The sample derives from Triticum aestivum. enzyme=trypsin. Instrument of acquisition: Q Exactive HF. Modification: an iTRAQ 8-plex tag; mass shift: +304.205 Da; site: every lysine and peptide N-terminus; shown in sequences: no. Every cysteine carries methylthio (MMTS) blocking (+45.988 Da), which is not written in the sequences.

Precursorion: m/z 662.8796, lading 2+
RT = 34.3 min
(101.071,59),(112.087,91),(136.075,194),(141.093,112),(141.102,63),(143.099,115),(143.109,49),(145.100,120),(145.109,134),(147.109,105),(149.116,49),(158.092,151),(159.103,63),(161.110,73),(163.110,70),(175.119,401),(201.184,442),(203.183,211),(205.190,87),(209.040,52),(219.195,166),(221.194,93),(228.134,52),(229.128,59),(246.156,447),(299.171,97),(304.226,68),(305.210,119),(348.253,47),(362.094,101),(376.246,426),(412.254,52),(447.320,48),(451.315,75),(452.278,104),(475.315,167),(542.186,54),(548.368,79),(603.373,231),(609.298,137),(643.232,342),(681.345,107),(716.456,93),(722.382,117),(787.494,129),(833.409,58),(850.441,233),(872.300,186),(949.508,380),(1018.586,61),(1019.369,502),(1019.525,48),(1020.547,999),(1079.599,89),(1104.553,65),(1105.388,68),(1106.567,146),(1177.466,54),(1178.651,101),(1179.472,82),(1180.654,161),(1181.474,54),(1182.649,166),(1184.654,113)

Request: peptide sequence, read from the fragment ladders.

Given a precursor m/z of 662.8796 and a charge of 2+, the neutral mass equals 1323.745 Da.

y fragments, read from the C-terminus, starting with one water and one proton (19.018):
y1 175.119: +156.101 = R
y2 246.156: +71.037 = A
y? 609.298: +363.142 = an open gap
y? 722.382: +113.084 = L/I
y? 850.441: +128.059 = Q
y? 949.508: +99.067 = V
Final y -> MH+: 375.24 = A with the terminal +304.21

Stepping through the b ions from the N-terminus, beginning from a proton (1.007):
b1 376.246: +375.239 = A with the terminal +304.21
b2 475.315: +99.069 = V
b3 603.373: +128.058 = Q
b4 716.456: +113.083 = L/I
b5 787.494: +71.038 = A
b7 1079.599: +292.105 = maybe E + Y; order not shown
The last b ion falls 227.14 short of MH+ minus water, which corresponds to maybe A + R, or L/I + N, or Q + V; order not shown

Result: AVQLA(292.105 Da)AR, incomplete where a mass is shown. Read L as L or I.

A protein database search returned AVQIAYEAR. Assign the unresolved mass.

292.105 Da is YE, whose residues add up to 292.106.
Whole peptide: calculated 1323.745 Da, measured 1323.745.

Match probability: 0.99
Fragment ions:
y2+ 246.156
b1+ 376.246
y1+ 175.119
y8+ 949.508
y7+ 850.441
b3+ 603.373
imm Y 136.075
b2+ 475.315
y1-NH3+ 158.092
y5+ 609.298
b5+ 787.494
whole tag 305.210
y6+ 722.382
b4+ 716.456
imm R-NH3 112.087
b7+ 1079.599
imm Q 101.071
y2-NH3+ 229.128
y7-NH3+ 833.409
internal VQIA 412.254
a2+ 447.320
a1+ 348.253